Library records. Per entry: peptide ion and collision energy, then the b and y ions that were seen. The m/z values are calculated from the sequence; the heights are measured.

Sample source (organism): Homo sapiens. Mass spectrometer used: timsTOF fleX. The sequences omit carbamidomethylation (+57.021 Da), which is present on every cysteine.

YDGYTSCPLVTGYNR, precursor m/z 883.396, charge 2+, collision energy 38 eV
847.293		15 = b7+
919.500		100 = y8+
1057.430		56 = b9+
1079.530		88 = y9+
1156.498		56 = b10+
1166.562		50 = y10+
1267.610		51 = y11+

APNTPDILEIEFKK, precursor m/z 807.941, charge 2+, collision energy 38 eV
664.403		92 = y5+
906.529		20 = y7+
951.478		100 = b9+
1019.614		22 = y8+
1064.562		100 = b10+
1231.693		24 = y10+
1332.741		22 = y11+

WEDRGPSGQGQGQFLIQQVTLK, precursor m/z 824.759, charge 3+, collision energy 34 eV
741.331		100 = b6+
828.363		47 = b7+
829.514		47 = y7+
878.924		74 = b16++
942.598		54 = y8+
942.953		70 = b17++
1006.982		15 = b18++
1013.444		49 = b9+
1021.561		42 = y19++
1056.516		84 = b19++
1070.465		56 = b10+
1089.667		56 = y9+

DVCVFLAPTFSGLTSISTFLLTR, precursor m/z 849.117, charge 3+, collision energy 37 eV
805.391		71 = b7+
870.980		62 = y16++
906.499		69 = y17++
950.567		35 = y8+
963.041		57 = y18++
1003.492		60 = b9+
1036.575		60 = y19++
1037.599		98 = y9+
1086.109		100 = y20++
1138.647		51 = y10+

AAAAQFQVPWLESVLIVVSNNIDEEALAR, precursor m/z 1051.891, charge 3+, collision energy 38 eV
884.462		46 = b9+
916.473		74 = y8+
1030.516		60 = y9+
1135.605		72 = y20++
1144.559		35 = y10+
1183.626		79 = b11+
1231.591		56 = y11+
1233.666		72 = y22++
1297.695		100 = y23++

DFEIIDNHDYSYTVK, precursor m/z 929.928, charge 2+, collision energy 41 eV
733.340		62 = b6+
875.415		92 = y7+
984.442		55 = b8+
1012.473		28 = y8+
1126.516		100 = y9+

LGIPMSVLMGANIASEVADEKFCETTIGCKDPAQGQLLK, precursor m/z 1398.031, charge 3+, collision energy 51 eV
854.509		69 = y8+
942.515		43 = b9+
1033.506		100 = y18++
1070.574		32 = b11+
1162.075		98 = y20++

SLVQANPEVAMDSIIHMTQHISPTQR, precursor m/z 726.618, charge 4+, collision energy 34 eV
882.447		37 = y15++
947.967		45 = y16++
983.485		31 = y17++
1033.020		100 = y18++
1033.506		49 = b19++
1067.559		43 = y9+
1097.541		42 = y19++
1146.067		54 = y20++

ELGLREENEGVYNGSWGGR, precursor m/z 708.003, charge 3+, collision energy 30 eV
855.385		77 = y15++
896.401		82 = y8+
917.424		15 = b16++
940.438		89 = y17++
941.469		100 = b8+
995.469		52 = y9+
1070.511		54 = b9+
1127.533		75 = b10+
1226.601		22 = b11+

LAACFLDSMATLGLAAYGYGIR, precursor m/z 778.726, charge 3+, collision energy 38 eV
728.373		11 = y6+
791.376		56 = b7+
799.410		43 = y7+
870.447		100 = y8+
878.408		49 = b8+
983.531		85 = y9+
1009.448		64 = b9+
1040.552		79 = y10+
1080.485		51 = b10+
1153.636		44 = y11+
1181.533		55 = b11+

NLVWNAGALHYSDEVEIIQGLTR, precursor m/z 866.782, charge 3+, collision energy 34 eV
835.402		60 = b15++
886.963		70 = y15++
899.923		55 = b16++
922.481		95 = y16++
929.541		49 = y8+
950.992		100 = y17++
956.465		48 = b17++
986.510		75 = y18++
1013.007		52 = b18++
1028.610		44 = y9+
1043.532		49 = y19++
1076.564		35 = b10+
1077.037		69 = b19++
1136.572		59 = y20++
1186.106		81 = y21++

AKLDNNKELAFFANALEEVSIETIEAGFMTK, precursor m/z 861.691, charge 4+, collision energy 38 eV
783.371		11 = y7+
824.428		20 = b15++
880.970		38 = b16++
896.455		25 = y8+
913.474		18 = b8+
945.491		64 = b17++
997.502		100 = y9+
1010.013		90 = b18++
1026.558		4 = b9+
1059.547		30 = b19++
1097.595		25 = b10+
1103.063		18 = b20++
1126.545		27 = y10+

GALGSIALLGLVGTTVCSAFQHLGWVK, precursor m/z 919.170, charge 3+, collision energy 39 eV
796.493		11 = b9+
895.456		47 = y16++
951.998		59 = y17++
966.598		42 = b11+
980.509		100 = y18++
1014.552		42 = y8+
1037.051		61 = y19++
1065.667		41 = b12+
1093.593		32 = y20++
1129.112		23 = y21++